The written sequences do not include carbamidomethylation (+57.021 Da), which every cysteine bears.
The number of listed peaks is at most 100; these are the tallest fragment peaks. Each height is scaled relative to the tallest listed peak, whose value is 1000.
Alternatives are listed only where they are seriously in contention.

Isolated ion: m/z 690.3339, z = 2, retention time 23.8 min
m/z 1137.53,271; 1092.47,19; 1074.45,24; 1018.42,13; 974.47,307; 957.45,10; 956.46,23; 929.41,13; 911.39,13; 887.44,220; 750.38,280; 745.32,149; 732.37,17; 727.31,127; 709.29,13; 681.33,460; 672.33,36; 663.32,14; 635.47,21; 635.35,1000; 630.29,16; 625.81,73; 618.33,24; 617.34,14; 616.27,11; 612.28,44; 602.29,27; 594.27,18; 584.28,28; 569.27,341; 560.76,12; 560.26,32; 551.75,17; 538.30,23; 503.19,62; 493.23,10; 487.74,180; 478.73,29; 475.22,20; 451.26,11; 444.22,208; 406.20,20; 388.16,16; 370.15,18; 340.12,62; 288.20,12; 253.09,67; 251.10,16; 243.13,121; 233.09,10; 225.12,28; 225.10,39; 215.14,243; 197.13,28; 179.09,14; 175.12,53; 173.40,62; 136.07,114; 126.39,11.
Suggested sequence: EIYSHDPSYIR, 0.99
Molecular formula: C62H90N16O20
Calculated mass: 1378.6517 Da
Mass error: +1.1 ppm
Bonds covered: 10 of 10
Stretches of unproven order: none
Peaks accounted for:
mz,ion
136.07,imm Y
175.12,y1
215.14,a2
225.10,internal SH
225.12,b2-H2O
233.09,internal YS-H2O
243.13,b2
251.10,internal YS
253.09,internal HD
288.20,y2
340.12,internal SHD
370.15,internal YSH-H2O
388.16,internal YSH
406.20,b3
444.22,y7++
451.26,y3
475.22,b4-H2O
478.73,y8-H2O++
487.74,y8++
493.23,b4
503.19,internal YSHD
538.30,y4
560.26,y9-H2O++
560.76,y9-NH3++
569.27,y9++
594.27,b10-H2O++
602.29,a5
612.28,b5-H2O
617.34,y5-H2O
618.33,y5-NH3
625.81,y10++
630.29,b5
635.35,y5
681.33,precursor-H2O++
727.31,b6-H2O
732.37,y6-H2O
745.32,b6
750.38,y6
887.44,y7
911.39,b8-H2O
929.41,b8
956.46,y8-H2O
957.45,y8-NH3
974.47,y8
1074.45,b9-H2O
1092.47,b9
1137.53,y9

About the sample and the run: Sample source (organism): Ferrimicrobium acidiphilum DSM 19497. Sample conditions: run type: fraction series; strain: DSM 19497; material: cells; fraction: basic reverse phase fraction 05. Protein cleavage by trypsin. Instrument used: Orbitrap Fusion. Fragmentation used: HCD.